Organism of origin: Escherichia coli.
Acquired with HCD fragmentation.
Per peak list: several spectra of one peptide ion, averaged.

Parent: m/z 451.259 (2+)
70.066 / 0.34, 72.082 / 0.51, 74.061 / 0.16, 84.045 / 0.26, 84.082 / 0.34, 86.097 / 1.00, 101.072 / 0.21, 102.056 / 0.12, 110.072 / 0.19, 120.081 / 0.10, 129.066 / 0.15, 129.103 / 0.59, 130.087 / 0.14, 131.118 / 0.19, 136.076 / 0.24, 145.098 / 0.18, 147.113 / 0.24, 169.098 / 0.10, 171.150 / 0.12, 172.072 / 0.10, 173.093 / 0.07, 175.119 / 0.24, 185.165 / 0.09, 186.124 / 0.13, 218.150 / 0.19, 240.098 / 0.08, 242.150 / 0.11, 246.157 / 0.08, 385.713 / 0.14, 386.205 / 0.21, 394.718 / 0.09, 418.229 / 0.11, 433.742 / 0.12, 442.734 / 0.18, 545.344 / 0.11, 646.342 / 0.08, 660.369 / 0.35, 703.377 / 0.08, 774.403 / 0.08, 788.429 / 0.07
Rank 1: LQDLKER
Confidence in the match: high, 99%
Modified residues: none; Bonds covered: 4 of 6; Protein match: Cell division protein ZapA (zapA, P0ADS2); Species: Escherichia coli
Ion assignments: 175.119: y1, 545.344: y4, 660.369: y5, 788.429: y6, 394.718: y6++, 242.150: b2, 385.713: y6-H2O++, 386.205: y6-NH3++, 84.045: immonium E-H2O, 84.082: immonium K-NH3, 86.097: immonium L/I, 101.072: immonium Q, 102.056: immonium E